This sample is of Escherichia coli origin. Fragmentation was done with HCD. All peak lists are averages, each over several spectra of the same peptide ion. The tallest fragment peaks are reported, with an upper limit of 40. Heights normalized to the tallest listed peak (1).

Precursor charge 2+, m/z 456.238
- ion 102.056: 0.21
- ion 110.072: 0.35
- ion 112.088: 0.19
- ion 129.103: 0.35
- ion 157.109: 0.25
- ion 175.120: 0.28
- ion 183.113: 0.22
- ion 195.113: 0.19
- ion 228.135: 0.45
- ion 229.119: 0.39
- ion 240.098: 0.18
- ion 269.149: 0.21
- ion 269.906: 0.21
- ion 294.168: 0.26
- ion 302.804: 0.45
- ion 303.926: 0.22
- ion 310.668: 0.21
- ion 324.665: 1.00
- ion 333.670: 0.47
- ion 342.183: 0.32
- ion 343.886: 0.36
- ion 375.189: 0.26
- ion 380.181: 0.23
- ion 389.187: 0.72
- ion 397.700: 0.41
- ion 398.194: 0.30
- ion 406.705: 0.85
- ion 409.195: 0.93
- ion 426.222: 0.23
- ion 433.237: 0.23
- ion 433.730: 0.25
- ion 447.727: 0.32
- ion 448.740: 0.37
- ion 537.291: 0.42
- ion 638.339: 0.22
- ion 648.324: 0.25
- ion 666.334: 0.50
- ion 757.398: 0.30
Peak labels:
375.189,y3 +EQV
294.168,b2 +RH
409.195,b3 +D
537.291,b4 +K
269.149,b4(2+)
666.334,b5 +E
333.670,b5(2+)
397.700,b6(2+) +Q
228.135,y2-H2O
229.119,y2-NH3
648.324,b5-H2O
324.665,b5-H2O(2+)
389.187,b6-NH3(2+)
638.339,a5
447.727,precursor-NH3(2+)
102.056,E immonium
110.072,H immonium
112.088,R-NH3 immonium
398.194,b6(2+) isotope
Proposed peptide: RHDKEQV 98%
Chemical formula: C37H62N14O13 | Theoretical neutral mass: 910.4621 Da | Matched intensity: 58% | Protein: Sec-independent protein translocase protein TatA (tatA, P69428) | Location: 83-89 | Order taken from the database: R1-H2